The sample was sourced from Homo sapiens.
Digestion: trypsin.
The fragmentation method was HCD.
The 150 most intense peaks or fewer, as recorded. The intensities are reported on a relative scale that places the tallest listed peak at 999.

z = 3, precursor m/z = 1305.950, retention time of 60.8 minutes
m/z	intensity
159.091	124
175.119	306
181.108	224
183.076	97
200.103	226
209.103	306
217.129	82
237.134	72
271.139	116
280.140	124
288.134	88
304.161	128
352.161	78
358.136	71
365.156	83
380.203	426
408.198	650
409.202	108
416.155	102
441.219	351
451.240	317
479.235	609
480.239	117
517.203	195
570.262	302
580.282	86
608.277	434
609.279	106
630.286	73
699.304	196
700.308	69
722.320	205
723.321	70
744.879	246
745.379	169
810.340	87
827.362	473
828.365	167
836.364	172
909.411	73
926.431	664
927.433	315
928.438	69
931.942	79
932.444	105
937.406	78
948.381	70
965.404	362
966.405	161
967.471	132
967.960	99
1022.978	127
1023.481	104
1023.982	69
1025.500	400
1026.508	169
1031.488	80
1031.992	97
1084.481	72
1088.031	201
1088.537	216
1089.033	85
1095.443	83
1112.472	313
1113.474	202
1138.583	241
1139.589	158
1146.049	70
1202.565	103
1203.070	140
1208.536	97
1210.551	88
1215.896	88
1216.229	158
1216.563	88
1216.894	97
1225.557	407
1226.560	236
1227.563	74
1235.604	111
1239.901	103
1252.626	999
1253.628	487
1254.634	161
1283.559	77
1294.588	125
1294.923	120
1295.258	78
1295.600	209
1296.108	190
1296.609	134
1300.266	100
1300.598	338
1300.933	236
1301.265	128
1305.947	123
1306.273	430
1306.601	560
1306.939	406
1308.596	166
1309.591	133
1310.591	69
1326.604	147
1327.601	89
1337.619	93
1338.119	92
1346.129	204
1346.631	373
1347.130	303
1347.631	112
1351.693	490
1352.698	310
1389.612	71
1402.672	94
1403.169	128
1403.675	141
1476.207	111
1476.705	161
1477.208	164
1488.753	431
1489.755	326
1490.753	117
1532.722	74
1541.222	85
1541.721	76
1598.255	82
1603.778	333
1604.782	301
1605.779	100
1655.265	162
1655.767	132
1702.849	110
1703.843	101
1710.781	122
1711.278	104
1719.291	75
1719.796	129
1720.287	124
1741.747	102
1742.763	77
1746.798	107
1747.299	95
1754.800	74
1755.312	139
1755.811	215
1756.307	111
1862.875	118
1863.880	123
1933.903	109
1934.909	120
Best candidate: AQAHAENNEFITWNDIQAC[+57.0215]VDHVNLVVQEEHER
Confidence: fairly confident, 90%
Runners-up: none found
Modified residues: carbamidomethylation on C19 | Intensity explained: 93% | Bond coverage: 30 of 32 | Protein: Ras GTPase-activating-like protein IQGAP1 (IQGAP1, P46940) | Position in protein: 506-538 | Neutral mass: 3914.828 Da
Peak annotations:
immonium W	159.09
y1	175.12
internal-AH-CO	181.11
b2-NH3	183.08
b2	200.10
internal-AH	209.10
internal-HV	237.13
b3	271.14
internal-AHA	280.14
internal-TW	288.13
y2	304.16
internal-VDH	352.16
internal-ENN	358.14
a4	380.20
b4	408.20
b4 M+1	409.20
internal-WND	416.16
y3	441.22
a5	451.24
b5	479.24
b5 M+1	480.24
internal-TWND	517.20
y4	570.26
a6	580.28
b6	608.28
b6 M+1	609.28
y5	699.30
y5 M+1	700.31
b7	722.32
b7 M+1	723.32
y12++	744.88
y12++ M+1	745.38
y6-NH3	810.34
y6	827.36
y6 M+1	828.37
b8	836.36
y7-NH3	909.41
y7	926.43
y7 M+1	927.43
y7 M+2	928.44
y15++	931.94
y15++ M+1	932.44
a9	937.41
b9-NH3	948.38
b9	965.40
b9 M+1	966.41
y17-NH3++	1022.98
y17-NH3++ M+1	1023.48
y17-NH3++ M+2	1023.98
y8	1025.50
y8 M+1	1026.51
y17++	1031.49
y17++ M+1	1031.99
a10	1084.48
y18++	1088.03
y18++ M+1	1088.54
y18++ M+2	1089.03
b10-NH3	1095.44
b10	1112.47
b10 M+1	1113.47
y9	1138.58
y9 M+1	1139.59
y20++	1202.57
y20++ M+1	1203.07
b11-NH3	1208.54
y30+++	1215.90
y30+++ M+1	1216.23
y30+++ M+2	1216.56
y30+++ M+3	1216.89
b11	1225.56
b11 M+1	1226.56
b11 M+2	1227.56
y10-NH3	1235.60
y10	1252.63
y10 M+1	1253.63
y10 M+2	1254.63
y21++	1295.60
y21++ M+1	1296.11
y21++ M+2	1296.61
precursor-NH3+++	1300.27
precursor-NH3+++ M+1	1300.60
precursor-NH3+++ M+2	1300.93
precursor-NH3+++ M+3	1301.27
precursor+++	1305.95
precursor+++ M+1	1306.27
precursor+++ M+2	1306.60
precursor+++ M+3	1306.94
b12-H2O	1308.60
b12-H2O M+1	1309.59
b12-H2O M+2	1310.59
b12	1326.60
b12 M+1	1327.60
y22-NH3++	1337.62
y22-NH3++ M+1	1338.12
y22++	1346.13
y22++ M+1	1346.63
y22++ M+2	1347.13
y22++ M+3	1347.63
y11	1351.69
y11 M+1	1352.70
b24++	1389.61
y23++	1402.67
y23++ M+1	1403.17
y23++ M+2	1403.68
y24++	1476.21
y24++ M+1	1476.71
y24++ M+2	1477.21
y12	1488.75
y12 M+1	1489.76
y12 M+2	1490.75
y13	1603.78
y13 M+1	1604.78
y13 M+2	1605.78
y14	1702.85
y14 M+1	1703.84
y28-NH3++	1710.78
y28-NH3++ M+1	1711.28
y28++	1719.29
y28++ M+1	1719.80
y28++ M+2	1720.29
b15	1741.75
b15 M+1	1742.76
y29++	1754.80
y29++ M+1	1755.31
y29++ M+2	1755.81
y29++ M+3	1756.31
y15	1862.88
y15 M+1	1863.88
y16	1933.90
y16 M+1	1934.91